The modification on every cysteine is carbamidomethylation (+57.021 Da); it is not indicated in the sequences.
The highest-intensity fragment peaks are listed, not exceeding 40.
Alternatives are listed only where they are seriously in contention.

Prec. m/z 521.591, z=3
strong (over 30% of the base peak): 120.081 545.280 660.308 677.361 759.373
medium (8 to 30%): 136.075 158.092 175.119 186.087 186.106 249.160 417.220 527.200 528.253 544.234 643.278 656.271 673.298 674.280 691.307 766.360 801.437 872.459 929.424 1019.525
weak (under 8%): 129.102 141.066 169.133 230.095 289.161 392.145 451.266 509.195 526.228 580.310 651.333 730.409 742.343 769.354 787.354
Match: NAGTAEFLVDQQNR
Probability: 99%
Molecular formula: C65H103N21O24
Protein match: Pyruvate carboxylase (SMACR_05967, A0A8S8ZUM7)
Protein positions: 293-306
Order not fixed by the main ion series: N1-A2, G3-E6
Identified fragments:
- y1, 175.119
- y2, 289.161
- y3, 417.220
- y4, 545.280
- y5, 660.308
- y6, 759.373
- y7, 872.459
- y8, 1019.525
- b2, 186.087
- b6, 544.234
- b7, 691.307
- y4-NH3, 528.253
- y5-NH3, 643.278
- y6-NH3, 742.343
- b6-H2O, 526.228
- b7-H2O, 673.298
- b7-NH3, 674.280
- b8-NH3, 787.354
- a2, 158.092
- immonium F, 120.081

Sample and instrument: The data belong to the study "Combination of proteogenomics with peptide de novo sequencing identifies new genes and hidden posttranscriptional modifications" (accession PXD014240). The sample was sourced from Sordaria macrospora. Sample details: strain: R19027 (wild type); genotype: wild type; genome: PRJNA391581; material: mycelium; time: 7 days; medium: BMM liquid medium; method: trypsin digestion, pH 8. The protease here was trypsin.